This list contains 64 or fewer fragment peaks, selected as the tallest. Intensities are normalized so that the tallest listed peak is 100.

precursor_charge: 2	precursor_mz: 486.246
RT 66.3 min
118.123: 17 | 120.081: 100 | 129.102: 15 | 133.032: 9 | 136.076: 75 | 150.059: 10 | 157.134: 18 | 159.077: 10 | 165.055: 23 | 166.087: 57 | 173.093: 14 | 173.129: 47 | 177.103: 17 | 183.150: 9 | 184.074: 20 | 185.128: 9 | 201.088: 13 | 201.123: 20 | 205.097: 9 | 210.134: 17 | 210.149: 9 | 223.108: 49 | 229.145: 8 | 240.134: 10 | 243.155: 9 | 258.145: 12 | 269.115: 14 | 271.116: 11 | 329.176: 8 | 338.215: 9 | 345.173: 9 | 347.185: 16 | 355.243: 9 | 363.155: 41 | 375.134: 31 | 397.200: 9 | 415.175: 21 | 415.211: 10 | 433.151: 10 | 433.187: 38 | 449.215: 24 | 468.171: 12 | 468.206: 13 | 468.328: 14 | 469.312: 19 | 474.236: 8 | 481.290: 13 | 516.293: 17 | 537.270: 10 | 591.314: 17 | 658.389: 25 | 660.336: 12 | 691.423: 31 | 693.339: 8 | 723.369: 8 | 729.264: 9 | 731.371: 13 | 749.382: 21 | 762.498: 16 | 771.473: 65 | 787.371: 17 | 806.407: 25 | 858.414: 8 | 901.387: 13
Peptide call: KESFVSAGF (prob. 99%)
PTMs: none
Theoretical neutral mass: 970.4760 Da
Explained intensity: 27%
Backbone bonds with an ion: 5 of 8
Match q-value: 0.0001
Protein match: Ephrin type-B receptor 3 (EPHB3, P54753)
Location: 943-951
Neutral mass: 970.477 Da
Residues whose order the peaks leave open: K1-E2, F4-V5, S6-A7
Labelled peaks: 166.087 = y1, 223.108 = y2, 258.145 = b2, 345.173 = b3, 591.314 = b5, 749.382 = b7, 806.407 = b8, 205.097 = y2-H2O, 240.134 = b2-H2O, 474.236 = b4-H2O, 660.336 = b6-H2O, 731.371 = b7-H2O, 120.081 = imm(F)

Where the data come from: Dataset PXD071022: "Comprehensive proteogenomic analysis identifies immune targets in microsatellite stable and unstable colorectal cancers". Organism: Homo sapiens. Conditions of this sample: material: primary tumor tissue (sigmoid colon); clinical group: colon adenocarcinoma; extract: HLA class I peptides (W6/32 immunoprecipitation). Protease: none. Acquisition instrument: Orbitrap Ascend.